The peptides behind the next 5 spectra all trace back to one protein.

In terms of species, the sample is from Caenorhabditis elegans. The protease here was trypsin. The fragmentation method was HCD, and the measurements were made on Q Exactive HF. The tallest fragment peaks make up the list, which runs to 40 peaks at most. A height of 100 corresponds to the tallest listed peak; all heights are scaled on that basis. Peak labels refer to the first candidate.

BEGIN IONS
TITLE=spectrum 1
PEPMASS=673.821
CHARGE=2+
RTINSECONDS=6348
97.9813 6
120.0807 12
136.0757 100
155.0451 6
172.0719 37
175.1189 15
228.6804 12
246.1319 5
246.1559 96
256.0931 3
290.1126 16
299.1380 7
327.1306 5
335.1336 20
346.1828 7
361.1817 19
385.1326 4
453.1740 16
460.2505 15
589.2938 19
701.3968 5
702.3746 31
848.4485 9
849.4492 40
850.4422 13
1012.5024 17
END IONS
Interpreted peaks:
mz,ion
120.0807,F immonium
136.0757,Y immonium
155.0451,b2-NH3
172.0719,b2
175.1189,y1
246.1559,y2
299.1380,internal-YY-CO
327.1306,internal-YY
335.1336,b3
361.1817,y3
460.2505,y4
589.2938,y5
702.3746,y6
849.4492,y7
1012.5024,y8
Matches:
1) GNYYFIEVN[+0.9840]AR (confidence 0.99)

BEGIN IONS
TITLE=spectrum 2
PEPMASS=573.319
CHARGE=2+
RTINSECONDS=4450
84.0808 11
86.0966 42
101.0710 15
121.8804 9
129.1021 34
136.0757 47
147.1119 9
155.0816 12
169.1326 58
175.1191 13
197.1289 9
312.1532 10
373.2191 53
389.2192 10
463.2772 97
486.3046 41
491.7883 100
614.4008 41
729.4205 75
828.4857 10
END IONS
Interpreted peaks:
mz,ion
84.0808,K-NH3 immonium
86.0966,L/I immonium
136.0757,Y immonium
155.0816,internal-GP
169.1326,internal-PV-CO
175.1191,y1
197.1289,internal-PV
312.1532,internal-PVD
373.2191,y3
463.2772,y8++
486.3046,y4
491.7883,y9++
614.4008,y5
729.4205,y6
828.4857,y7
Matches:
1) YGPVDKLPTR (confidence 0.99)

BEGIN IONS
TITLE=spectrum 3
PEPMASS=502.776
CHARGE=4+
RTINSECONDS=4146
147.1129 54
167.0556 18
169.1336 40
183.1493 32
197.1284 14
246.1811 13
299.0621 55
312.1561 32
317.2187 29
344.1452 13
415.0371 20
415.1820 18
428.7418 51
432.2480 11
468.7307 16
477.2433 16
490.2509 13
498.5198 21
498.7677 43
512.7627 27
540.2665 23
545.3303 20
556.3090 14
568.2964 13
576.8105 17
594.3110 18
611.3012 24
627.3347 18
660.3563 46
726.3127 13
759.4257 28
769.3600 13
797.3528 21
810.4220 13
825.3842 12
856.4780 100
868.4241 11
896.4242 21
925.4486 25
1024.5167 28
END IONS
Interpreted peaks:
mz,ion
147.1129,y1
169.1336,internal-PV-CO
197.1284,internal-PV
246.1811,y2
312.1561,internal-PVD
317.2187,y3
344.1452,internal-DLD
415.1820,internal-DLDA
428.7418,y8++
432.2480,y4
468.7307,b9-NH3++
477.2433,b9++
498.5198,p-NH3++++
498.7677,p-NH3++++ 13C
512.7627,b10++
540.2665,internal-PVDLD
545.3303,y5
568.2964,b11-NH3++
576.8105,b11++
594.3110,y17+++
611.3012,internal-PVDLDA
627.3347,y18+++
660.3563,y6
759.4257,y7
856.4780,y8
1024.5167,b10
Matches:
1) KVDGRPGENAKPVDLDAVK (confidence 0.99)

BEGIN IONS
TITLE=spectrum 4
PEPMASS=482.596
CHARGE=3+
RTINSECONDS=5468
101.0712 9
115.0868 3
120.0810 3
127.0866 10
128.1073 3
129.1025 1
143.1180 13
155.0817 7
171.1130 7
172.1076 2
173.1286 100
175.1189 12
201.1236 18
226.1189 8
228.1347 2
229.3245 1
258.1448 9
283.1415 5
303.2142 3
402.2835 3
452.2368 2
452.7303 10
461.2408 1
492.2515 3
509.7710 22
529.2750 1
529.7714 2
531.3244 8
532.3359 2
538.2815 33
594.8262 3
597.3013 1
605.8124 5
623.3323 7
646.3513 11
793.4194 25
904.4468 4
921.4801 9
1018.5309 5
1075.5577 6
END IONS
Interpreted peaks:
mz,ion
101.0712,Q immonium
120.0810,F immonium
127.0866,internal-GP-CO
143.1180,internal-LG-CO
155.0817,internal-GP
171.1130,internal-LG
173.1286,a2
175.1189,y1
201.1236,b2
226.1189,internal-PQ
228.1347,internal-GLG
258.1448,b3
283.1415,internal-GPQ
303.2142,y2
402.2835,y3
452.2368,y7-H2O++
452.7303,y7-NH3++
461.2408,y7++
509.7710,y8++
529.2750,y9-H2O++
529.7714,y9-NH3++
531.3244,y4
538.2815,y9++
594.8262,y10++
623.3323,y11++
646.3513,y5
793.4194,y6
904.4468,y7-NH3
921.4801,y7
1018.5309,y8
1075.5577,y9
Matches:
1) SLGLGPQFDEVKR (confidence 0.99)

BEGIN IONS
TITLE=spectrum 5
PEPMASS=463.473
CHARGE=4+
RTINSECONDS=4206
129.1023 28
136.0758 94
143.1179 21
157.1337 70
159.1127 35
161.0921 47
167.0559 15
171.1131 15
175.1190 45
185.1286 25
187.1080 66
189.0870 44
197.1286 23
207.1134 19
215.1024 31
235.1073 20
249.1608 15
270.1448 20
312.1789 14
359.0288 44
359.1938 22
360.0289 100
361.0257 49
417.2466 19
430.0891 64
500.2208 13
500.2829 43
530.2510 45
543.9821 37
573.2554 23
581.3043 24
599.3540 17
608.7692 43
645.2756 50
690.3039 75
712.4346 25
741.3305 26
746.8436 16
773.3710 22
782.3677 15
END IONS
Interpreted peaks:
mz,ion
136.0758,Y immonium
143.1179,internal-VA-CO
157.1337,internal-AI-CO
159.1127,internal-SV-CO
161.0921,a2
171.1131,internal-VA
175.1190,y1
185.1286,internal-AI
187.1080,internal-SV
189.0870,b2
207.1134,internal-YA-CO
235.1073,internal-YA
270.1448,b3-H2O
312.1789,y2
359.1938,b4
500.2208,y8-NH3++
530.2510,y4
573.2554,y9++
608.7692,y10++
645.2756,y5
690.3039,y11++
746.8436,y12++
773.3710,y6
782.3677,y13++
Matches:
1) TSVAIYAEQDKN[+0.9840]SMHR (confidence 0.99)

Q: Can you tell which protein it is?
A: Pyruvate carboxylase 1 (pyc-1, O17732).

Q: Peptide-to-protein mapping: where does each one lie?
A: TSVAIYAEQDKNSMHR (57-72), GNYYFIEVNAR (313-323), SLGLGPQFDEVKR (876-888), KVDGRPGENAKPVDLDAVK (969-987), YGPVDKLPTR (1023-1032).

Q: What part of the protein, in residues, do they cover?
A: They cover 69 of 1175 residues (6%).